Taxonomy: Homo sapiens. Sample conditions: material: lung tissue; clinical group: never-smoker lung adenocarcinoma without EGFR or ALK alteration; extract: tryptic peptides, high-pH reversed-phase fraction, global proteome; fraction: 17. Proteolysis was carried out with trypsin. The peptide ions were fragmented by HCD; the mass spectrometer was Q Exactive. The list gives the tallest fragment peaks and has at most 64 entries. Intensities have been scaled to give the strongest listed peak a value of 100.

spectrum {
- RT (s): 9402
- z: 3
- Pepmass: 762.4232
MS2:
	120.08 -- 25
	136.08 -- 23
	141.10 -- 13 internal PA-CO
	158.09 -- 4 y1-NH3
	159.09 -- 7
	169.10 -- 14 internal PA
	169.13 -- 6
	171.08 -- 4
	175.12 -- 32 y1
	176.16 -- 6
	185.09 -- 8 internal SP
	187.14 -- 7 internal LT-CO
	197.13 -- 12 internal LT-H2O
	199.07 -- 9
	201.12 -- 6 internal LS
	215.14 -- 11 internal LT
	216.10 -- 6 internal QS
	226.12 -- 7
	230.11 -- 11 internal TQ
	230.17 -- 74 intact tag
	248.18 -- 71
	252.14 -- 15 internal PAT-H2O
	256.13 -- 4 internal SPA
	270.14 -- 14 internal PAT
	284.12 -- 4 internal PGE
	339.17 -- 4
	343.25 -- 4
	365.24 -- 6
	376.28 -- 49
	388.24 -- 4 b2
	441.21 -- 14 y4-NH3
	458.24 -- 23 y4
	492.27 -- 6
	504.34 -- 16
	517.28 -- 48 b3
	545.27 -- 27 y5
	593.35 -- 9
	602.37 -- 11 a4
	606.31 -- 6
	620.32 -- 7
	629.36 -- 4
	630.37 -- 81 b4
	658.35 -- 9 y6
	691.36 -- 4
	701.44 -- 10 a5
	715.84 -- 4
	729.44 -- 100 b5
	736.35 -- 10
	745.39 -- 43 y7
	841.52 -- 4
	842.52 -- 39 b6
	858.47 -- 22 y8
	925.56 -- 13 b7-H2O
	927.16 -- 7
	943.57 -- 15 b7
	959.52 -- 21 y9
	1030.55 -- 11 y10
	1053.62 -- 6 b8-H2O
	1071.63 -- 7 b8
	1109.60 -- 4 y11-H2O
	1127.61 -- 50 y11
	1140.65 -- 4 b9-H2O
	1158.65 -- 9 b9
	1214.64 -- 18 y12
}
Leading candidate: [+229.1629]-TGEIVLTQSPATLSLSPGER, probability 99%
Mods: a TMT 6/10/11-plex tag on the N-terminus
Elemental formula: C96[13C]4H170N25[15N]O34
Monoisotopic mass: 2284.2477 Da
Error: +0.0 ppm
Share of listed intensity explained: 73%
Bond coverage: 16 of 19
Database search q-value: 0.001
Neutral mass: 2284.248 Da
Specificity: one end was not made by the enzyme
Order not shown by the fragments: T1-G2, P17-E19